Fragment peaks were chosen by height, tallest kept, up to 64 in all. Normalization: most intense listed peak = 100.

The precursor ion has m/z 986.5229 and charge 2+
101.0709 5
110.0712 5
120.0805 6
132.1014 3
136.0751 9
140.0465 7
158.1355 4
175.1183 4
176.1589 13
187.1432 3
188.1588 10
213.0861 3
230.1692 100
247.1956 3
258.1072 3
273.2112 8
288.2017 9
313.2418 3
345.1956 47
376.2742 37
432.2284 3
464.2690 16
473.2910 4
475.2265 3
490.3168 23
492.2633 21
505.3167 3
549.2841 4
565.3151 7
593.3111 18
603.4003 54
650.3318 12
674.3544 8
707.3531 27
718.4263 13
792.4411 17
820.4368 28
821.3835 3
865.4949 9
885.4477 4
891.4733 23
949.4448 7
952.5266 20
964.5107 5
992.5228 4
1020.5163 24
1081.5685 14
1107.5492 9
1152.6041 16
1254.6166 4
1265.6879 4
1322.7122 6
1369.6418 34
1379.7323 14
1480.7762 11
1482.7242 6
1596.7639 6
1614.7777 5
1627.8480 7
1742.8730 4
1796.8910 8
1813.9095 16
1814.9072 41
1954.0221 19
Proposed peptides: {"[TMT6plex]-DFTGGLAESFDLNK[TMT6plex]": "99%"}
Chemical formula: C83[13C]8H140N18[15N]2O28
Error: -2.2 ppm
Matched intensity: 74%
Bond coverage: 13 of 13
Source protein: Uncharacterized protein (NEMVEDRAFT_v1g243450, A7S7W7)
Position in protein: 178-191
Protein's organism: Nematostella vectensis
Precursor neutral mass: 1971.031 Da
Cleavage: one end was not made by the enzyme
Identified fragments: Imm-F at 120.0805, cleaved tag at 230.1692, b1 at 345.1956, y1 at 376.2742, a2 at 464.2690, y2-NH3 at 473.2910, y2 at 490.3168, b2 at 492.2633, a3 at 565.3151, b3 at 593.3111, y3 at 603.4003, b4 at 650.3318, b5 at 707.3531, y4 at 718.4263, a6 at 792.4411, b6 at 820.4368, y5 at 865.4949, b7 at 891.4733, y6 at 952.5266, a8 at 992.5228, b8 at 1020.5163, y7 at 1081.5685, b9 at 1107.5492, y8 at 1152.6041, b10 at 1254.6166, y9 at 1265.6879, y10 at 1322.7122, b11 at 1369.6418, y11 at 1379.7323, y12 at 1480.7762, b12 at 1482.7242, b13 at 1596.7639, y13 at 1627.8480

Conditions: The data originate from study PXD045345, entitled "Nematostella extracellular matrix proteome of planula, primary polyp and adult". Source species: Nematostella vectensis. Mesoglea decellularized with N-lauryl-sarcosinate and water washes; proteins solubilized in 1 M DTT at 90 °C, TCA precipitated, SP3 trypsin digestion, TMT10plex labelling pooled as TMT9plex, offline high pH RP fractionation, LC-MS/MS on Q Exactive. Sample details: material: decellularized mesoglea (extracellular matrix). The protease here was trypsin. For these measurements the instrument was Q Exactive.